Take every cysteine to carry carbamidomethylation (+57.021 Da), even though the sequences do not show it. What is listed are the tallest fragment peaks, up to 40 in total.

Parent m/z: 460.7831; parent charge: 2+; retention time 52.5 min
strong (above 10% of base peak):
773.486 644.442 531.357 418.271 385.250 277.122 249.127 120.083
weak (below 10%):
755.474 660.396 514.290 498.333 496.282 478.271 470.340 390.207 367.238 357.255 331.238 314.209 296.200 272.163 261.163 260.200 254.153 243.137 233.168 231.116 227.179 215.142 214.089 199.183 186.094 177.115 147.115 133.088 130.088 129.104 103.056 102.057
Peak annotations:
147.115,y1
260.200,y2
331.238,y3
418.271,y4
531.357,y5
644.442,y6
773.486,y7
277.122,b2
390.207,b3
129.104,y1-18
130.088,y1-17
314.209,y3-17
755.474,y7-18
249.127,a2
199.183,int. LI-28
215.142,int. EL-28
227.179,int. LI
243.137,int. EL
254.153,int. ISA-18
272.163,int. ISA
385.250,int. LISA
102.057,Imm-E
120.083,Imm-F
Best candidate: FELISAIK
Chance of being right: 99%
Modified residues: none
Formula: C44H73N9O12
Monoisotopic mass: 919.5379 Da
Explained intensity: 89%
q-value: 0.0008
Source protein: D-alanine--D-alanine ligase (ddl, A0AAW9JSS1)
Protein positions: 196-203
Residues whose order the peaks leave open: none

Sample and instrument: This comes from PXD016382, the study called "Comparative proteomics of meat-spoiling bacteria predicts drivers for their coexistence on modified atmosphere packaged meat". The sample: material: bacterial cells; medium: meat simulation medium; time: exponential growth phase. The digest was prepared with trypsin. The peptide ions were fragmented by HCD; the mass spectrometer was Q Exactive HF-X.